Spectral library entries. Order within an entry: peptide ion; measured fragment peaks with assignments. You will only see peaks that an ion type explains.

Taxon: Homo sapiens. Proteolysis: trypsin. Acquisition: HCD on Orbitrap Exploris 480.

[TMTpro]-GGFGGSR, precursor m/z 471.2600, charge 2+
112.087(32)[imm R-NH3] 120.081(30)[imm F] 158.092(52)[y1-NH3+] 175.119(100)[y1+] 245.124(18)[y2-NH3+]
302.146(10)[y3-NH3+] 305.214(33)[tag ion] 359.167(22)[y4-NH3+] 376.193(12)[y4+] 419.257(22)[b2+]
506.235(9)[y5-NH3+] 538.330(12)[a3+] 563.257(9)[y6-NH3+] 566.325(12)[b3+] 623.347(15)[b4+]
680.368(15)[b5+]
Match probability: 0.99

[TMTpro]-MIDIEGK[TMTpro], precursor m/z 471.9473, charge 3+
305.215(57)[tag ion] 436.254(20)[b1+] 451.320(100)[y1+] 508.341(30)[y2+] 664.366(50)[b3+]
Match probability: 0.90

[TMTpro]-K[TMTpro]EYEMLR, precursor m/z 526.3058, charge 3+
112.087(11)[imm R-NH3] 136.076(37)[imm Y] 158.092(19)[y1-NH3+] 175.119(100)[y1+] 271.176(9)[y2-NH3+]
288.203(8)[y2+] 305.214(23)[tag ion] 419.242(24)[y3+] 433.783(14)[b2++] 515.315(15)[b3++]
579.836(34)[b4++] 645.357(10)[b5++] 711.349(26)[y5+] 840.392(11)[y6+]
Match probability: 0.99

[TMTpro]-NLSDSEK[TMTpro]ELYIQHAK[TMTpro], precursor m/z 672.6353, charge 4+
110.071(91)[imm H] 136.076(49)[imm Y] 209.103(9)[int. HA] 305.214(32)[tag ion] 330.212(31)[y3++]
385.726(8)[y4-NH3++] 419.257(25)[b1+] 451.320(71)[y1+] 522.357(100)[y2+] 532.342(25)[b2+]
562.352(16)[int. EK[TMTpro]] 619.373(12)[b3+] 659.416(59)[y3+] 691.892(23)[b7++] 734.401(36)[b4+]
756.414(78)[b8++] 769.464(9)[y4-H2O+] 770.448(17)[y4-NH3+] 787.475(11)[y4+] 812.956(48)[b9++]
821.433(9)[b5+] 894.488(34)[b10++] 900.561(7)[y5+] 950.473(10)[b6+] 951.029(11)[b11++]
Match probability: 0.99